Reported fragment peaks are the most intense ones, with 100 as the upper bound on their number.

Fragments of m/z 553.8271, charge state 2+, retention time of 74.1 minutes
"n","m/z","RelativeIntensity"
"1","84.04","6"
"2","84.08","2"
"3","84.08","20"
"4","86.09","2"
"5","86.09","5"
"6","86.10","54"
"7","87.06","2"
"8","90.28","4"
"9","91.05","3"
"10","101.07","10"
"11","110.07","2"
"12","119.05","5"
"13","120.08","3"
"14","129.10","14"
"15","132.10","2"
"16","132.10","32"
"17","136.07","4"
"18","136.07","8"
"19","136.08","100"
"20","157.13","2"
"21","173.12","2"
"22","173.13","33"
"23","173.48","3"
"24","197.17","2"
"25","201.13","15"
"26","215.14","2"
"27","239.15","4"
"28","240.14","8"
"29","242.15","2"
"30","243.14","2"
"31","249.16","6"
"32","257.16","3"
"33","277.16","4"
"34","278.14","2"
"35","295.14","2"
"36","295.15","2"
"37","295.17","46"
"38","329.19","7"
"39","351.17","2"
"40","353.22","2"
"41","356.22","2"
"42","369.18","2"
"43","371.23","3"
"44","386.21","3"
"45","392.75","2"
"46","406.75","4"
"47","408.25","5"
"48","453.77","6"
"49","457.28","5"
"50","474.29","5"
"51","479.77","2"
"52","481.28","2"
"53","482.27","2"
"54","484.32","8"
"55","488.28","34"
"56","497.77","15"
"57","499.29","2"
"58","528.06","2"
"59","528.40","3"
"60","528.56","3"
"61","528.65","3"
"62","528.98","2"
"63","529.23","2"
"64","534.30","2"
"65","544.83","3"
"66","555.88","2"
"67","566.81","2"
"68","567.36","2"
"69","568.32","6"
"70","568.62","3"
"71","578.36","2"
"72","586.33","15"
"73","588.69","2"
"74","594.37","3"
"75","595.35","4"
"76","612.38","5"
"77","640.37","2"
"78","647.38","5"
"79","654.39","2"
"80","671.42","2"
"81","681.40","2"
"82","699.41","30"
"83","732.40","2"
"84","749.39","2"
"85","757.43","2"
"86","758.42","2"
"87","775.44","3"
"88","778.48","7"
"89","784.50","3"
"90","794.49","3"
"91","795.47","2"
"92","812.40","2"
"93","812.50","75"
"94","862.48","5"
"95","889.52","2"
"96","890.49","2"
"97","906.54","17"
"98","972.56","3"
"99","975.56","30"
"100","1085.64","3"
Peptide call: SLQKEILYL (firm, 99%)
Mods: none | Explained intensity: 76% | Backbone bonds with an ion: 7 of 8 | Species: Homo sapiens | Precursor neutral mass: 1105.640 Da
Annotation: 136.08 [immonium Y] | 812.50 [b7] | 86.10 [immonium L/I] | 295.17 [y2] | 488.28 [b8^2+] | 173.13 [a2] | 132.10 [y1] | 975.56 [b8] | 699.41 [b6] | 84.08 [immonium K-NH3] | 906.54 [y7] | 586.33 [b5] | 201.13 [b2] | 101.07 [immonium Q] | 484.32 [int. KEIL] | 329.19 [b3] | 778.48 [y6] | 568.32 [b5-H2O] | 84.04 [immonium E-H2O] | 453.77 [y7^2+] | 408.25 [y3] | 457.28 [b4] | 277.16 [y2-H2O] | 406.75 [b7^2+] | 544.83 [precursor-H2O^2+] | 371.23 [int. KEI] | 386.21 [int. QKE] | 257.16 [int. QK] | 784.50 [a7] | 794.49 [b7-H2O] | 353.22 [int. KEI-H2O] | 243.14 [int. EI] | 795.47 [b7-NH3] | 889.52 [y7-NH3] | 499.29 [int. LQKE] | 681.40 [b6-H2O] | 215.14 [int. EI-CO] | 671.42 [a6] | 479.77 [b8-NH3^2+] | 242.15 [int. LQ] | 356.22 [int. EIL]

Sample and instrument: In terms of species, the sample is from Homo sapiens. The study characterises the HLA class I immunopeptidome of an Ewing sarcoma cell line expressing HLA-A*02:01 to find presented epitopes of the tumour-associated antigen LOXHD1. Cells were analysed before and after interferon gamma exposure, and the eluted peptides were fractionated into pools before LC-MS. Sample conditions: run type: fraction series; strain: SK-N-MC expressing HLA-A*02:01; material: cells; health: Ewing sarcoma; treatment: interferon gamma; dose: 100 IU/mL; time: 24 h; extract: HLA class I peptides (bb7.2 immunoprecipitation); fraction: 8. Protease: none. Which instrument and fragmentation? Orbitrap Fusion and HCD.